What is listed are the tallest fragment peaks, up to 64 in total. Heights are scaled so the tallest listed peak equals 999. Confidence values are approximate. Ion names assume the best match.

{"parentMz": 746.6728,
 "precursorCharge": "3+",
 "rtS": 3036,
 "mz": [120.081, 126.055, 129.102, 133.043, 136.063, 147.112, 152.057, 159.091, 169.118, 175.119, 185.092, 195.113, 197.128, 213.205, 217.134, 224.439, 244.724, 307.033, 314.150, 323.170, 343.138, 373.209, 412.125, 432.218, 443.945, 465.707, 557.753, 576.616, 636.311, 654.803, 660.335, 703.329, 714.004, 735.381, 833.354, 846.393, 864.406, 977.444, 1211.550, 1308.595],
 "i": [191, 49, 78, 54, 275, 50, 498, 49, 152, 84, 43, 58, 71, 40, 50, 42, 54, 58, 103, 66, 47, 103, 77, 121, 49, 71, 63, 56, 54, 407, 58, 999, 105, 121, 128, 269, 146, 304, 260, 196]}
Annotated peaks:
120.081,imm(F)
175.119,y1
195.113,int. PP
197.128,b2
323.170,int. PGPA
412.125,int. PFS[+79.9663]
432.218,y3
557.753,y9++
654.803,y11++
660.335,y5
703.329,y12++
714.004,parent-H3PO4+++
735.381,b8-H3PO4
833.354,b8
846.393,y7
864.406,y16++
977.444,y8
1211.550,y10
1308.595,y11
ID: VPFS[+79.9663]PGPAPPPHMGELDQER, 99%
Elemental formula: C96H145N26O32PS
Calculated monoisotopic mass: 2236.9977 Da
Error: -0.5 ppm
Bonds covered: 11 of 19
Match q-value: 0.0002
Taxon: Homo sapiens
Measured neutral mass: 2236.997 Da
Stretches of unproven order: V1-P2, F3-S4, P5-A8, G14-E15, L16-D17, Q18-E19

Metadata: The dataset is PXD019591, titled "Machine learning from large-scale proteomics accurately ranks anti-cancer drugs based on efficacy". Sample species: Homo sapiens. Sample conditions: material: cancer cell line. Digested with trypsin. The mass spectrometer used for acquisition was Q Exactive Plus.